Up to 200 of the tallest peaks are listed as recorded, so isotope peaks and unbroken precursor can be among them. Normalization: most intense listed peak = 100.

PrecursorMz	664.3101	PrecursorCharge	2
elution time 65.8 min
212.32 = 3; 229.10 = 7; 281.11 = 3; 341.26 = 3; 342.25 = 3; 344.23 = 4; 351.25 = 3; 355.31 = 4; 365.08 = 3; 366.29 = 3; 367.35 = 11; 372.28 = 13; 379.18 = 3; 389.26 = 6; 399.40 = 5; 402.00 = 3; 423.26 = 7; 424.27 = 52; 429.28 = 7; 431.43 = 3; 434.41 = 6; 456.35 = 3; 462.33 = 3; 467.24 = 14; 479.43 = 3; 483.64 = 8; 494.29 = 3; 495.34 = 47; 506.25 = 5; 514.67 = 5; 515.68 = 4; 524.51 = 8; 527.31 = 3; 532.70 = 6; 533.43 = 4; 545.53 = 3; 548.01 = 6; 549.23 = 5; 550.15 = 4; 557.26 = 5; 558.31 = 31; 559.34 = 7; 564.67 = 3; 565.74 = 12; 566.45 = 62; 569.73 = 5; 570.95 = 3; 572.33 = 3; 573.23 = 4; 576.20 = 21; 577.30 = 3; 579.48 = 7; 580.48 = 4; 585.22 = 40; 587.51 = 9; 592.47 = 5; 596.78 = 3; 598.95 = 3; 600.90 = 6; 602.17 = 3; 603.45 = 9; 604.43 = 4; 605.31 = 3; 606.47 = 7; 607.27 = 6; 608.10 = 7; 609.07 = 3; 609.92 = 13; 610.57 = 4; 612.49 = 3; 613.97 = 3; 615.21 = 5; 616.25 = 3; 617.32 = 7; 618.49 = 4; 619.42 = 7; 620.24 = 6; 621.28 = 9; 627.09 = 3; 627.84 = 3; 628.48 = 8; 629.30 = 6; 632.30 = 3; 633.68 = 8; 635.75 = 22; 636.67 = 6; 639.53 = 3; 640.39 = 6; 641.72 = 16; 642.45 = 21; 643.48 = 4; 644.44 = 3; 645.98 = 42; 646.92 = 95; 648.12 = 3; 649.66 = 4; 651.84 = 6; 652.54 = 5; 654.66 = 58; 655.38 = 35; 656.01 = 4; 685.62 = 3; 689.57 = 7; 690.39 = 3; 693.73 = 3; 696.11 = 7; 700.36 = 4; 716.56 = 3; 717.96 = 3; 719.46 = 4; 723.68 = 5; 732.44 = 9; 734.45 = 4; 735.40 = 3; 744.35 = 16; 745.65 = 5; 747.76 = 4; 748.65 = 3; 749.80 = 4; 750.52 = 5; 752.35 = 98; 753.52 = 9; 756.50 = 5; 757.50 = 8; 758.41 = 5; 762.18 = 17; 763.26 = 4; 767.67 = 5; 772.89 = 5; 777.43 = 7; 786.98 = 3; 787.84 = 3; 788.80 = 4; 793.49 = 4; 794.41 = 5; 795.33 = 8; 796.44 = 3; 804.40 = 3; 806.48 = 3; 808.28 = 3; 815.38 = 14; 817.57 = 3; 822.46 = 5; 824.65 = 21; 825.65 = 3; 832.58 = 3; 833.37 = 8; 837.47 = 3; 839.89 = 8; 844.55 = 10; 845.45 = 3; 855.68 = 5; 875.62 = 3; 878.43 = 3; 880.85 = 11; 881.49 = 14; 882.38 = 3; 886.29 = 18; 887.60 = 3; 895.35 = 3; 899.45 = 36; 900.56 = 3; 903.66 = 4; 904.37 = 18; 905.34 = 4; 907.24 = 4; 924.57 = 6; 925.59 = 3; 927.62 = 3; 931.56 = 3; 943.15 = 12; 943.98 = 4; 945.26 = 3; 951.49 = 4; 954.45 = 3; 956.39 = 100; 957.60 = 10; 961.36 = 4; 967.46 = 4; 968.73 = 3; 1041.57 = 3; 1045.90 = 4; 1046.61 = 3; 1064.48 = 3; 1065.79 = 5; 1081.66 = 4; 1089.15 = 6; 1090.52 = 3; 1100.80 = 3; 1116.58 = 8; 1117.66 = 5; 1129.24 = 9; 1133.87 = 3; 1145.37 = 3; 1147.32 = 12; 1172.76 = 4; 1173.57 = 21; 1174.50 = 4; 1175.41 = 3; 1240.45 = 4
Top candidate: GPGC[Carbamidomethyl]GFWAAGWR[Label:13C(6)], 99%
Modified residues: carbamidomethylation on C4 and a heavy SILAC label on R12 | Formula: C55[13C]6H80N18O14S | Intensity explained: 38% | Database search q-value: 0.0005 | Protein match: Pre-mRNA-processing-splicing factor 8 (Prpf8, Q99PV0) | Position in protein: 624-635 | Protein's organism: Mus musculus | Measured neutral mass: 1326.606 Da | Order not shown by the fragments: G3-C4
Peak assignments:
ion	m/z
y2	367.35
y3	424.27
y4	495.34
y5	566.45
y6	752.35
y7	899.45
y8	956.39
y10	1173.57
y10^2	587.51
y11^2	635.75
b4	372.28
b6	576.20
b7	762.18
b8	833.37
b9	904.37
b10	961.36
b11	1147.32
y7-H2O	881.49
b7-H2O	744.35
b8-H2O	815.38
b9-H2O	886.29
precursor-H2O^2	655.38
b6 iso1	577.30
y6 iso1	753.52
b7 iso1	763.26
y7 iso1	900.56
b9 iso1	905.34
y10 iso1	1174.50

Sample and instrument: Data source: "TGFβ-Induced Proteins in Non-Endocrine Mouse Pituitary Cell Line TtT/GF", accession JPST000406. Origin (species): Mus musculus. Sample details: strain: TtT/GF; material: cultured cells; silac mix: vehicle (light) and TGFβ (heavy); fraction: fraction 24. Protein digestion was performed with trypsin. The peptides were measured on LTQ Orbitrap. Fragment tolerance: 0.5 m/z.